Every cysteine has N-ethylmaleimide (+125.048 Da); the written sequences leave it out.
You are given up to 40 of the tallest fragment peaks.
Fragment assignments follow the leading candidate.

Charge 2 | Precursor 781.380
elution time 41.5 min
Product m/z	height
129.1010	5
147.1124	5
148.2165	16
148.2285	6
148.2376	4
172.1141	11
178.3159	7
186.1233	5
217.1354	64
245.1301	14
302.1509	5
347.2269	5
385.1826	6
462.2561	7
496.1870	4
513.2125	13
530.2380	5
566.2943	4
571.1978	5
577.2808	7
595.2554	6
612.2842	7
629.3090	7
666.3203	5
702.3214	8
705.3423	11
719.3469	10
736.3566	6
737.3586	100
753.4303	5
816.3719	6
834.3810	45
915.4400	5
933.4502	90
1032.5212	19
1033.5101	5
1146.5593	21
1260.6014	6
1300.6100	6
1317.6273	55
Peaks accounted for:
147.1124: y1 +K
347.2269: y3 +TV
462.2561: y4 +D
577.2808: y5 +D
705.3423: y6 +Q
834.3810: y7 +E
933.4502: y8 +V
1032.5212: y9 +V
1146.5593: y10 +N
1260.6014: y11 +N
1317.6273: y12 +G
245.1301: b2 +MI
302.1509: b3 +G
530.2380: b5 +NN
629.3090: b6 +V
129.1010: y1-H2O
816.3719: y7-H2O
915.4400: y8-H2O
1300.6100: y12-NH3
513.2125: b5-NH3
612.2842: b6-NH3
217.1354: a2
385.1826: internal GNNV
Interpretation: MIGNNVVEQDDTVK (50%); else MLGNNVVEQDDTVK (50%)
Leucine and isoleucine cannot be told apart here.

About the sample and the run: The study covers Yarrowia lipolytica and Rhodotorula toruloides. Recorded for this sample: strain: IFO0880; material: cells; method: label-free data-dependent acquisition, Orbitrap Fusion Lumos. For digestion, trypsin was used. Fragmentation | HCD.